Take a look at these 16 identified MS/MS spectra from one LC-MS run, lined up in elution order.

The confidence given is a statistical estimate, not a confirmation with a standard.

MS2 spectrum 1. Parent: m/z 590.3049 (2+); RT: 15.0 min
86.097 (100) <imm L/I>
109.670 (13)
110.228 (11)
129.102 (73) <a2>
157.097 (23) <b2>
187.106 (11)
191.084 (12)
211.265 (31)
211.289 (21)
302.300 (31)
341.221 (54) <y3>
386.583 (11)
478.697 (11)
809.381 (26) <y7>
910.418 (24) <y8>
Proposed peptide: GVLTDEHSPPK, probability 90%
Chemical formula: C51H82N14O18 | Matched intensity: 67%

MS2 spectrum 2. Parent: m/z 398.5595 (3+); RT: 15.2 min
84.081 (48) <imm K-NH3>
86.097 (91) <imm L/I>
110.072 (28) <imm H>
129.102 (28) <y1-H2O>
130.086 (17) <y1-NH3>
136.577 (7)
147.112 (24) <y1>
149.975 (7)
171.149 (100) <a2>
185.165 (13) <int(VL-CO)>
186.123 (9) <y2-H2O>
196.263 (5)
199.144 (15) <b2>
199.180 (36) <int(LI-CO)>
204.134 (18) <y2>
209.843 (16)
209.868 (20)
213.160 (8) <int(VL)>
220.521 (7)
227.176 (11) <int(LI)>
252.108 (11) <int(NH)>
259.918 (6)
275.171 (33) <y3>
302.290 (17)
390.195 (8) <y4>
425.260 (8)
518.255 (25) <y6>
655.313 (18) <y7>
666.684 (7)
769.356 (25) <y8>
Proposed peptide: VVLINHGADAGK, probability 99%
Chemical formula: C52H88N16O16 | Matched intensity: 85%

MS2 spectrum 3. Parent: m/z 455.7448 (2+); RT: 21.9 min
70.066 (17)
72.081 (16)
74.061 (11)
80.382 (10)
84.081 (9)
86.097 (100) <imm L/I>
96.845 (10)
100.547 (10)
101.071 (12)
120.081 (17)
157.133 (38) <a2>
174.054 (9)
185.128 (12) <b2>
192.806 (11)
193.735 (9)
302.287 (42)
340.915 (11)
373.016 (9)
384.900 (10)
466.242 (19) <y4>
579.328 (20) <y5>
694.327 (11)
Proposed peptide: AIM[Oxidation]IYAGR, probability 90%
Chemical formula: C40H67N11O11S | Matched intensity: 46%

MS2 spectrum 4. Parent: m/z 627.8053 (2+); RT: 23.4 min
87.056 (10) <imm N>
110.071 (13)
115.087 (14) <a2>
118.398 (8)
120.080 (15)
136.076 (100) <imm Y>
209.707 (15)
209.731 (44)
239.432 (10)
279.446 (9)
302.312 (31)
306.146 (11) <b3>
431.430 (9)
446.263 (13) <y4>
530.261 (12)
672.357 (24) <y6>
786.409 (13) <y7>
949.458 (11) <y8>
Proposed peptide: AAYYNPELADK, probability 90%
Chemical formula: C57H83N13O19 | Matched intensity: 54%

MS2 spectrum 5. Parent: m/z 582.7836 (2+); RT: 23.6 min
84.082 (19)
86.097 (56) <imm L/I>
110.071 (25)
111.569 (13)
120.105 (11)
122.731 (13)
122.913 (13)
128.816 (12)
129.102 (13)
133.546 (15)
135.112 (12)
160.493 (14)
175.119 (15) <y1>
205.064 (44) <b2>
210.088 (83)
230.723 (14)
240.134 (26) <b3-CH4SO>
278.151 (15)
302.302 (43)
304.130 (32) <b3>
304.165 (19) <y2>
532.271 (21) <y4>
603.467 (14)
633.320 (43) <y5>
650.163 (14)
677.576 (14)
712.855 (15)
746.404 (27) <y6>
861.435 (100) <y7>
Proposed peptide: M[Oxidation]GVDLTVEER, probability 99%
Chemical formula: C47H81N13O19S | Matched intensity: 51%

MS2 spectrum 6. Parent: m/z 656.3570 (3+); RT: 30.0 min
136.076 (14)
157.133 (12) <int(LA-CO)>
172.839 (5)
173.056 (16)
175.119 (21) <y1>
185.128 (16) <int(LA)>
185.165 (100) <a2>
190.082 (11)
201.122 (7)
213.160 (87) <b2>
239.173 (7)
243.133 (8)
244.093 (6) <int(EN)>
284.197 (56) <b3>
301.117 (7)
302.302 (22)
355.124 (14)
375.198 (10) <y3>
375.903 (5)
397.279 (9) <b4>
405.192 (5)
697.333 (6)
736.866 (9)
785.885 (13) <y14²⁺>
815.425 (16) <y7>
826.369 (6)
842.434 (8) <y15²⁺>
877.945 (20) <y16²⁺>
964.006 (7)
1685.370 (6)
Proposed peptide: VLALVEENAGRPLTEAER, probability 90%
Chemical formula: C84H143N25O29 | Matched intensity: 71%

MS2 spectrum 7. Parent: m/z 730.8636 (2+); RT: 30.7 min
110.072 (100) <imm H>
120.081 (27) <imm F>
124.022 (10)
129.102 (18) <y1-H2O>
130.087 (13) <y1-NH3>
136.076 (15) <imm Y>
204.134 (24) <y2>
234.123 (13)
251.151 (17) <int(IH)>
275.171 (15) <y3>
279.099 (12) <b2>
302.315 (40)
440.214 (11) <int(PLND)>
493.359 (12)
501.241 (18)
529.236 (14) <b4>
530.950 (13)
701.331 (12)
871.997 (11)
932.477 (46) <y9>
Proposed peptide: YDIHPLNDFAAGK, probability 90%
Chemical formula: C67H97N17O20 | Matched intensity: 71%

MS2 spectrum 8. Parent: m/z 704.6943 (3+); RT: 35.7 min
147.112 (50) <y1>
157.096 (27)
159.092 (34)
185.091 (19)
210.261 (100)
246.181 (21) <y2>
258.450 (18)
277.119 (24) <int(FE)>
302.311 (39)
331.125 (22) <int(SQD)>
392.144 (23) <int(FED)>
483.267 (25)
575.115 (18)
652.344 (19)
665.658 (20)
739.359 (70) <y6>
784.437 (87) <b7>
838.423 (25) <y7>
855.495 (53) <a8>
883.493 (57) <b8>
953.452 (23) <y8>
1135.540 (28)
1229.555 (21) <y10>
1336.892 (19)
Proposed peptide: RPLTSTQVFEDVSQDYVK, probability 90%
Chemical formula: C93H146N24O32 | Matched intensity: 57%

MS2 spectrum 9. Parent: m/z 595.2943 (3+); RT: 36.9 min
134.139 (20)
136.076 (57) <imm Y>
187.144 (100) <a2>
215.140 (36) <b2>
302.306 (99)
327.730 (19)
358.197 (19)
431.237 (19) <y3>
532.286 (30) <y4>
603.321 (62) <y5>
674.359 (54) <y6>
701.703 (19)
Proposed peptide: TLFDENYNLAATQQR, probability 90%
Chemical formula: C77H118N22O27 | Matched intensity: 67%

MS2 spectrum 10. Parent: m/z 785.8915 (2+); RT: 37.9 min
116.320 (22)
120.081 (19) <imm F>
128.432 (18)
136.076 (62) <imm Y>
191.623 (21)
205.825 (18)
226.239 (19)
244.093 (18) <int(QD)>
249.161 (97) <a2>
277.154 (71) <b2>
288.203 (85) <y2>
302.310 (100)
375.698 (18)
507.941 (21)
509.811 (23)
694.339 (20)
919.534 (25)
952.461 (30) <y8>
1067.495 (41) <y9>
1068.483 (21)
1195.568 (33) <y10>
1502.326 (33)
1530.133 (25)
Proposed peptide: YLVQDTFTEADIR, probability 90%
Chemical formula: C70H107N17O24 | Matched intensity: 54%

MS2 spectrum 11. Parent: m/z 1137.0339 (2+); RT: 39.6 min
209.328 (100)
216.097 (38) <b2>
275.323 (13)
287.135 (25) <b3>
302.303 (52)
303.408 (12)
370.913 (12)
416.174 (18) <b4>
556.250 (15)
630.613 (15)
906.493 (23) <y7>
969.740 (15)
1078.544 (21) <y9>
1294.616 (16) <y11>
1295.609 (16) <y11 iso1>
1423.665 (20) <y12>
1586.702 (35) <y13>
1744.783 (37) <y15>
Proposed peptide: SQAEISAYESEGDYVIQVER, probability 90%
Chemical formula: C97H149N25O38 | Matched intensity: 52%

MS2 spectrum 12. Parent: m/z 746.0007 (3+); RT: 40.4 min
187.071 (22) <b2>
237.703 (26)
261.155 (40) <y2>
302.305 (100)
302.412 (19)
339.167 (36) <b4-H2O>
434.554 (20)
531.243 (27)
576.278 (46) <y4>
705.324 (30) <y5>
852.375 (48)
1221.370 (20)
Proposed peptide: EGLGLSHDEM[Oxidation]AEVFEEWNK, probability 90%
Chemical formula: C97H142N24O35S | Matched intensity: 40%

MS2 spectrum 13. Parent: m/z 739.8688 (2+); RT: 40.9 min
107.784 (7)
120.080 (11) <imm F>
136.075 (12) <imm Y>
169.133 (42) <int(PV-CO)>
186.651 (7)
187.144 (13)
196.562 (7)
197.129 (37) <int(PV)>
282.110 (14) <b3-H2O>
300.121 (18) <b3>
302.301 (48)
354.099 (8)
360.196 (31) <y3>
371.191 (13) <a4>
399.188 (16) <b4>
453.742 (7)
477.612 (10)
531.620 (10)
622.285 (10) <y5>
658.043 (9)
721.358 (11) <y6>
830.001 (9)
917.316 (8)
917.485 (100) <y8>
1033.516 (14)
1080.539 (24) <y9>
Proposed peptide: DSPVYPVVFDANR, probability 99%
Chemical formula: C67H99N17O21 | Matched intensity: 68%

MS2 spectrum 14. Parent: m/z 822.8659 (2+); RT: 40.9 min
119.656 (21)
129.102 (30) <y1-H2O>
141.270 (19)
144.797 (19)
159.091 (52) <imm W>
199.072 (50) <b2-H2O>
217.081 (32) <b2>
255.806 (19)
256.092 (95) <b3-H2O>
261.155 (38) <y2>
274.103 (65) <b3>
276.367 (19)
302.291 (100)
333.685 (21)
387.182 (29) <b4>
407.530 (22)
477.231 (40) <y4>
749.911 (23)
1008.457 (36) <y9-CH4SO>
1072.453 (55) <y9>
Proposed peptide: DTGLWGM[Oxidation]YVETDNK, probability 90%
Chemical formula: C71H105N17O26S | Matched intensity: 67%

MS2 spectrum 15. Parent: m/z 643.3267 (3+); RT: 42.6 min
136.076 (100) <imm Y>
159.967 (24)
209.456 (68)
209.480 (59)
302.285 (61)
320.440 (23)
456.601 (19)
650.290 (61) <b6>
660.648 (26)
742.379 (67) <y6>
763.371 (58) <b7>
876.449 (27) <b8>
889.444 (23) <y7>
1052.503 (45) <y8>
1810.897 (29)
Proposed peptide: DHPSVNLIYFPNELNR, probability 90%
Chemical formula: C87H130N24O26 | Matched intensity: 55%

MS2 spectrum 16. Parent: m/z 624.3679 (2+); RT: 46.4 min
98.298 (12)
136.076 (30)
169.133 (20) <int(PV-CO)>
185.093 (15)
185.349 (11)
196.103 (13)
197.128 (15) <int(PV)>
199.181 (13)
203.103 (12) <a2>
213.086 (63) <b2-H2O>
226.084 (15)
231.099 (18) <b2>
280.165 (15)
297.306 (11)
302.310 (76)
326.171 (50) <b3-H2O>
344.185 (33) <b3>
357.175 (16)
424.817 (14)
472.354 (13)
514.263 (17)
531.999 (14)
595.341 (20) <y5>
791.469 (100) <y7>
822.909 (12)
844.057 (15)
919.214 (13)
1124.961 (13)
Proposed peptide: ETLIPVFTSLK, probability 90%
Chemical formula: C59H98N12O17 | Matched intensity: 50%

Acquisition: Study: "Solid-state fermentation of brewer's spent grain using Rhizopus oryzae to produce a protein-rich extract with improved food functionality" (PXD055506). Species in the dataset: Hordeum vulgare and Rhizopus arrhizus. Proteins extracted in iST PreOmics Lyse buffer with focused ultrasonication, digested with the iST PreOmics kit; LC-MS/MS on a Q Exactive HF. The sample: treatment: solid-state fermentation with Rhizopus oryzae; material: brewer's spent grain. The digestion used trypsin. The measurements used Q Exactive HF as the mass spectrometer and HCD for fragmentation.